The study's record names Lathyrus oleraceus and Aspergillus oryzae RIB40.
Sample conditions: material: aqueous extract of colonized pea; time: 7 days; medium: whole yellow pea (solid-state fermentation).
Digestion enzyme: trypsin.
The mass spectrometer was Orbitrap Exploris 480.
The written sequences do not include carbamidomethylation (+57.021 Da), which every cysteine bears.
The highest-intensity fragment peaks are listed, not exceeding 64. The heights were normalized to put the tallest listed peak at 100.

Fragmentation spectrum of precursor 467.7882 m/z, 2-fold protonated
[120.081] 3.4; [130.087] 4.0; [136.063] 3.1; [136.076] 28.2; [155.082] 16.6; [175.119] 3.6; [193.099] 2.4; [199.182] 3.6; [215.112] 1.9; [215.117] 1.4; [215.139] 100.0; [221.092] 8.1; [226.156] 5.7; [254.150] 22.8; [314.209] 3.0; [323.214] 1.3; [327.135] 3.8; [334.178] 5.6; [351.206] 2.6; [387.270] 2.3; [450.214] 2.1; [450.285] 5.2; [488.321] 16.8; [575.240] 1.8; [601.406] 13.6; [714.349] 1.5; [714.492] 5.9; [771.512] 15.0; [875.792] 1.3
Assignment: YGLITLVR
Assignment confidence: 0.99
PTMs: none; Theoretical neutral mass: 933.5648 Da; Error: -3.1 ppm; Matched intensity: 36%; Bond coverage: 6 of 7; Protein's organism: Aspergillus oryzae; Observed mass: 933.562 Da
Ions assigned: 136.076 Y immonium, 175.119 y1, 193.099 a2, 221.092 b2, 314.209 internal TLV, 334.178 b3, 387.270 y3, 488.321 y4, 601.406 y5, 714.492 y6, 771.512 y7